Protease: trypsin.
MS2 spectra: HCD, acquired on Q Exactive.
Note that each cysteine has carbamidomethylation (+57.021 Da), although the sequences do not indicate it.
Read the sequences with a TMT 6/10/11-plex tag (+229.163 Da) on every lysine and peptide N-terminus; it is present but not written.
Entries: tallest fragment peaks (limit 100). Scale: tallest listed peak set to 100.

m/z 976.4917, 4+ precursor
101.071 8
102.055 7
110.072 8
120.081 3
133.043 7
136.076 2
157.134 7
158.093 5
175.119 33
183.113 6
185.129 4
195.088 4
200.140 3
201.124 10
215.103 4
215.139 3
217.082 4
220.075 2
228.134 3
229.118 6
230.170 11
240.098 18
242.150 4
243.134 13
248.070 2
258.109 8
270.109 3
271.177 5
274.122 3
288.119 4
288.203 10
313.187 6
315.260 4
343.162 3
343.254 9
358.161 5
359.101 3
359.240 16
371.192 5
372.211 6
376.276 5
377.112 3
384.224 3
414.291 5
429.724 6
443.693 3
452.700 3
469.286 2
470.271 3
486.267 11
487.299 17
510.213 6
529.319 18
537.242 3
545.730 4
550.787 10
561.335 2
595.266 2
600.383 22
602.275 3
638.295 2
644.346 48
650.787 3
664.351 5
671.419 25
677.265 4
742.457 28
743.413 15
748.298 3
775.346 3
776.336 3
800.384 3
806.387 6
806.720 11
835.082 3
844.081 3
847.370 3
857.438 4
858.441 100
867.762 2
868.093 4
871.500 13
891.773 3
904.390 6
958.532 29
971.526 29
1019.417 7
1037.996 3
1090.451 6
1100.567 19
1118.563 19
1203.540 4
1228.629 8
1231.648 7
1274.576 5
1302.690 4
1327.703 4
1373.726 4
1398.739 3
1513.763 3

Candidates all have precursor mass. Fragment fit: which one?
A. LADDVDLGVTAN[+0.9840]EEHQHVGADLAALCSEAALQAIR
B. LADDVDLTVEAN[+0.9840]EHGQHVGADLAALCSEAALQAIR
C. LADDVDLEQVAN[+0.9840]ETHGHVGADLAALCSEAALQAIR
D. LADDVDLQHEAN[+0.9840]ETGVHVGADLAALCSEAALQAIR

The answer is LADDVDLEQVAN[+0.9840]ETHGHVGADLAALCSEAALQAIR, option C. b and y ion matches: 24 for A, 24 for B, 29 for C and 24 for D.

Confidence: 0.95
Peak annotations:
101.07,imm(Q)
102.06,imm(E)
110.07,imm(H)
133.04,imm(C(cam))
157.13,int. LA-CO
158.09,y1-NH3+
175.12,y1+
185.13,int. LA
195.09,int. HG
200.14,int. QV-CO
201.12,int. DL-CO
215.10,int. DV
215.14,int. LE-CO
217.08,int. SE
220.08,int. CS-CO
228.13,int. QV
229.12,int. DL
230.17,whole tag
240.10,int. EQ-H2O
242.15,int. LQ
243.13,int. LE
248.07,int. CS
258.11,int. EQ
270.11,int. SEA-H2O
271.18,y2-NH3+
274.12,int. LC
288.12,int. SEA
288.20,y2+
313.19,int. ALQ
315.26,a1+
343.16,int. VGAD
343.25,b1+
358.16,int. DLE
359.10,int. CSE-H2O
359.24,y3+
371.19,int. LEQ
377.11,int. CSE
384.22,int. AALQ
414.29,b2+
469.29,y4-H2O+
470.27,y4-NH3+
487.30,y4+
529.32,b3+
600.38,y5+
644.35,b4+
671.42,y6+
742.46,y7+
743.41,b5+
806.39,b21+++
806.72,b21+++ 13C
844.08,b22+++
858.44,b6+
867.76,b23+++
868.09,b23+++ 13C
871.50,y8+
958.53,y9+
971.53,b7+
1038.00,b17++
1100.57,b8+
1118.56,y10+
1228.63,b9+
1231.65,y11+
1302.69,y12+
1327.70,b10+
1373.73,y13+
1398.74,b11+
1513.76,b12+